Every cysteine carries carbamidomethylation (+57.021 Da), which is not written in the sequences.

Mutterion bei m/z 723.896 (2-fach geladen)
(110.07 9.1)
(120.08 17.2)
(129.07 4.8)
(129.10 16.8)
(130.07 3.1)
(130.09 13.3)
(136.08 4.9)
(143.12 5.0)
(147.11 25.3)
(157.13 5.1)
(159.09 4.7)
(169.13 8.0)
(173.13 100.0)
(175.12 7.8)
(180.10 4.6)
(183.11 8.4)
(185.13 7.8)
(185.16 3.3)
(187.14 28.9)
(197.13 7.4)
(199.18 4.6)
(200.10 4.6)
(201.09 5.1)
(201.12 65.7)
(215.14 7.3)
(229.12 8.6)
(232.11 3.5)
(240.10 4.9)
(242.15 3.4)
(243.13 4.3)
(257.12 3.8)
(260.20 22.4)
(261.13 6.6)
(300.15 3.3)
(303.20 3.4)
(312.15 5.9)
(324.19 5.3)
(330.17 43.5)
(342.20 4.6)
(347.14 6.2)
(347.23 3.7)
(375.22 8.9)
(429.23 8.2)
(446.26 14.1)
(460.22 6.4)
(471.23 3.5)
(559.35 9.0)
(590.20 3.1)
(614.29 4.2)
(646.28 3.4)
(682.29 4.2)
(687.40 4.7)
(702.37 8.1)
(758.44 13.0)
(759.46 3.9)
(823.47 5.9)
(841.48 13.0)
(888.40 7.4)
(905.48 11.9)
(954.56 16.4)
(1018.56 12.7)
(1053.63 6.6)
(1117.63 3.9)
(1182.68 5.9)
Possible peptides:
* SIEVLM[Oxidation]AQIADLK [0.99]
PTMs: oxidation on M6 | Intensity explained: 74% | Observed mass: 1445.777 Da
Identified fragments:
147.11 y1+ +K
260.20 y2+ +L
375.22 y3+ +D
446.26 y4+ +A
559.35 y5+ +I
687.40 y6+ +Q
758.44 y7+ +A
905.48 y8+ +M[Oxidation]
1018.56 y9+ +L
1117.63 y10+ +V
201.12 b2+ +SI
330.17 b3+ +E
429.23 b4+ +V
129.10 y1-H2O+
130.09 y1-NH3+
841.48 y8-CH4SO+
954.56 y9-CH4SO+
1053.63 y10-CH4SO+
1182.68 y11-CH4SO+
183.11 b2-H2O+
312.15 b3-H2O+
173.13 a2+
157.13 int(IA-CO)
185.13 int(IA)
200.10 int(AQ)
215.14 int(IE-CO)
229.12 int(EV)
242.15 int(QI)
243.13 int(IE)
261.13 int(LM[Oxidation])
300.15 int(IAD)
324.19 int(IEV-H2O)
342.20 int(IEV)
347.14 int(M[Oxidation]AQ)
460.22 int(LM[Oxidation]AQ)

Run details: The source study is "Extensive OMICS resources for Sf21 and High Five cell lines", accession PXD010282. Organisms in this study: Spodoptera frugiperda and Trichoplusia ni. Protease used: trypsin. The software merged each recognised isotope cluster into one peak at charge 1.